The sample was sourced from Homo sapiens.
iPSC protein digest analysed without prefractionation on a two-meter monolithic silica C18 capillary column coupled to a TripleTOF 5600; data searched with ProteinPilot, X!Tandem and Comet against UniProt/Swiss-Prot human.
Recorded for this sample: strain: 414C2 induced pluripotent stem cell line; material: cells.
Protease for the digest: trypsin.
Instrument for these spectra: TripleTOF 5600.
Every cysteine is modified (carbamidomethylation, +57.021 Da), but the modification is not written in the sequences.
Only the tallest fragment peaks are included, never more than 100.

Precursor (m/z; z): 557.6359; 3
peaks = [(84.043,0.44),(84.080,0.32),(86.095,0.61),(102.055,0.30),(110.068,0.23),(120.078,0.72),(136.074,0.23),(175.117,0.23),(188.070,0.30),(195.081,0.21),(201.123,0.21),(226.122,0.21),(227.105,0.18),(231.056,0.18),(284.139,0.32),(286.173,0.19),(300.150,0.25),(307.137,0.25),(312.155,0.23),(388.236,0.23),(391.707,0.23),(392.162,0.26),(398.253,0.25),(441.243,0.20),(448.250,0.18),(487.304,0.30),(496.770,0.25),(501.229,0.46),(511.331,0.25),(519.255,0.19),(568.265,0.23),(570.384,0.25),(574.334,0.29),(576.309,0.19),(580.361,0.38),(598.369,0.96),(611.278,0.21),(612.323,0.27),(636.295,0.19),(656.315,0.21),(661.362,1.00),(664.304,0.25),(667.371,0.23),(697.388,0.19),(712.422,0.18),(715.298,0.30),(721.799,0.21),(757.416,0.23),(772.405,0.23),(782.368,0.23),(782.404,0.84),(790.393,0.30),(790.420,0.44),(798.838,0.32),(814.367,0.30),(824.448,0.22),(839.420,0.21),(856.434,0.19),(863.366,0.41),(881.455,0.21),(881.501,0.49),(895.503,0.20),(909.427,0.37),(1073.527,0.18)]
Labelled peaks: [(175.117, "y1 +R"), (388.236, "y3 +VN"), (487.304, "y4 +V"), (574.334, "y5 +S"), (661.362, "y6 +S"), (790.393, "y7 +E"), (1073.527, "y9 +PW"), (398.253, "b3 +RLQ"), (511.331, "b4 +L"), (598.369, "b5 +S"), (881.501, "b7 +PW"), (772.405, "y7-H2O"), (580.361, "b5-H2O"), (496.770, "b8-H2O++"), (84.043, "imm E-H2O"), (86.095, "imm L/I"), (102.055, "imm E")]
Possible peptides:
  RLQLSPWESSVVNR (0.99)
Calculated monoisotopic mass: 1669.8900 Da
Precursor mass error: -2.5 ppm
Share of listed intensity explained: 35%
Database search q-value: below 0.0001
Protein match: Ensconsin (MAP7, Q14244)